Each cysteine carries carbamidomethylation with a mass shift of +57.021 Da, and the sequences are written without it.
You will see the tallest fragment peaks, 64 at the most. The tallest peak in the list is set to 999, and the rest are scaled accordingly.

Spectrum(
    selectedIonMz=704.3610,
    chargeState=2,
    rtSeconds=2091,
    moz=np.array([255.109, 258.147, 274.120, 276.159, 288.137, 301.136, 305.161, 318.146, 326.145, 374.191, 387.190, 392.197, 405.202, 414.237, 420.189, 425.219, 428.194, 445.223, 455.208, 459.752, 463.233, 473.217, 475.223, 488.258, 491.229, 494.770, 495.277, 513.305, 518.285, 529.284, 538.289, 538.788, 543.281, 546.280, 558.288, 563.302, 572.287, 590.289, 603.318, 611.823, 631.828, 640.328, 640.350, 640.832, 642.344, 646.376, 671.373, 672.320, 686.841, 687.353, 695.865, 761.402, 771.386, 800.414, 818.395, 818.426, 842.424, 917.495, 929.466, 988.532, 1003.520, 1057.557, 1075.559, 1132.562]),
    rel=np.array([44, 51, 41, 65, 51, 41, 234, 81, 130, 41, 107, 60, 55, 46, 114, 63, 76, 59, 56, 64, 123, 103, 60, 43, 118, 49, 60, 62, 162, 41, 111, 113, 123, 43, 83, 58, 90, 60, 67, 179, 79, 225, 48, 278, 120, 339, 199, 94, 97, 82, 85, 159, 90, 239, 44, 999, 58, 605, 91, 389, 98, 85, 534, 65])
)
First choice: GAGFSAVGDKIEEK
P(correct): 99%
Not ruled out: none found
Mods: none; Molecular formula: C61H98N16O22; Explained intensity: 70%; Bonds covered: 11 of 13; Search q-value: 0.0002; Peptide ends: one end was not made by the enzyme; Order taken from the database: G1-A2, E13-K14
Peak identities:
y2-H2O: 258.147
y2: 276.159
y3-H2O: 387.190
y3: 405.202
int GDKI: 414.237
b5: 420.189
a6: 463.233
b6-H2O: 473.217
b6: 491.229
y9++: 494.770
y9++ isotope: 495.277
y4: 518.285
y10-H2O++: 529.284
y10++: 538.289
y10++ isotope: 538.788
b7-H2O: 572.287
b7: 590.289
y11-NH3++: 603.318
y11++: 611.823
y12-NH3++: 631.828
y12++: 640.328
y12++ isotope: 640.832
y5: 646.376
y6: 761.402
y7-H2O: 800.414
y7: 818.426
y8: 917.495
y9: 988.532
b11: 1003.520
y10-H2O: 1057.557
y10: 1075.559
b12: 1132.562

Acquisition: Taxon: Adineta vaga. The sample was digested using trypsin. Acquisition instrument: timsTOF Pro.